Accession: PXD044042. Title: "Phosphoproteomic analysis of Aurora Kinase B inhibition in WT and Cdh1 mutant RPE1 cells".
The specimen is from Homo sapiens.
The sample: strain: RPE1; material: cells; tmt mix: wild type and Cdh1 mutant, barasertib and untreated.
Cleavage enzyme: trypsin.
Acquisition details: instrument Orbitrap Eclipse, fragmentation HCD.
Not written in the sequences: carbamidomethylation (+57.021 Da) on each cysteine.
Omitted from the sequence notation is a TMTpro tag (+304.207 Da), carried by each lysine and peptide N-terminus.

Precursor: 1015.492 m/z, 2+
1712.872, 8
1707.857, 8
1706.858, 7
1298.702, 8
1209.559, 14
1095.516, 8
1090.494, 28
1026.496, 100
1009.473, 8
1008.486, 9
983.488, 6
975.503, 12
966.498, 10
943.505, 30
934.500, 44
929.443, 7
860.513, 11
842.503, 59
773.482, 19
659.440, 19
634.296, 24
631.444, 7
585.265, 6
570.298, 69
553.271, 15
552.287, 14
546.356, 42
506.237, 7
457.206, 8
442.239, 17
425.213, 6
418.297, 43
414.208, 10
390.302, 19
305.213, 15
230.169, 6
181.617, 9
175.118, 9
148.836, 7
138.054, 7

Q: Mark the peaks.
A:
  175.118 y1
  305.213 cleaved tag
  390.302 a1
  418.297 b1
  442.239 y4-CH4SO
  457.206 internal-PPFD
  506.237 y4
  546.356 b2
  570.298 y5-CH4SO
  585.265 internal-PPFDQ
  631.444 a3
  634.296 y5
  659.440 b3
  773.482 b4
  842.503 b5-H3PO4
  929.443 y8-CH4SO
  966.498 prec-H3PO4++
  983.488 prec-CH4SO++
  1026.496 y9-CH4SO
  1090.494 y9
  1298.702 b9-H3PO4

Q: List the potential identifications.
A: LQINS(ph)PPFDQPM(ox)SR (confidence 99%)

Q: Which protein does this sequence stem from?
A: Cyclin-dependent kinase 17 (CDK17, Q00537), residues 161 to 174.

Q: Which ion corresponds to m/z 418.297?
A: m/z 418.297 = b1; the first residue (L), charge 1+.

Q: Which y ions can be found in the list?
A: y1, y4, y5 and y9.

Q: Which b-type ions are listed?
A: b1, b2, b3 and b4.